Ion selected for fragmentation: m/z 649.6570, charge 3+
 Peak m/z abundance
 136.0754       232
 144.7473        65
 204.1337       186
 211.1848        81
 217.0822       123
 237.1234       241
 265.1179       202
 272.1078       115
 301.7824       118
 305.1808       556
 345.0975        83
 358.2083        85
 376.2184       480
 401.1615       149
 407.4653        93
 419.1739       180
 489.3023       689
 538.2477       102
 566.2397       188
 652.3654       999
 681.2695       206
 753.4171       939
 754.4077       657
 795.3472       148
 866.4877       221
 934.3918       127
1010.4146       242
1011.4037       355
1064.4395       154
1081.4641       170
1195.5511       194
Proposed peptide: C[Pyro-carbamidomethyl]KFFDLTDALTYLATGK - moderate
Observed mass: 1945.949 Da
Fragment matches: 652.3654 is y6, 753.4171 is y7, 489.3023 is y5, 305.1808 is y3, 376.2184 is y4, 237.1234 is int(TY-CO), 136.0754 is imm Y, 681.2695 is b5, 265.1179 is int(TY), 566.2397 is b4, 204.1337 is y2, 419.1739 is b3, 1081.4641 is b9, 1064.4395 is b9-NH3, 401.1615 is b3-H2O, 217.0822 is int(TD), 272.1078 is b2, 538.2477 is a4, 358.2083 is y4-H2O

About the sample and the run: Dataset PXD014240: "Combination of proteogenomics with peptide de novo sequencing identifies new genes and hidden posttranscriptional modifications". Sample origin: Sordaria macrospora. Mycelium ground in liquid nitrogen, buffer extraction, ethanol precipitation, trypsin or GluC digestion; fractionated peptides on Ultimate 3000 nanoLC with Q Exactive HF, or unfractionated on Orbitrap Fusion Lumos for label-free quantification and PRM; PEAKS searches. Sample details: strain: R19027 (wild type); genotype: wild type; genome: PRJNA391581; material: mycelium; time: 7 days; medium: BMM liquid medium; method: trypsin digestion, pH 8. Enzymatic digestion was performed using trypsin.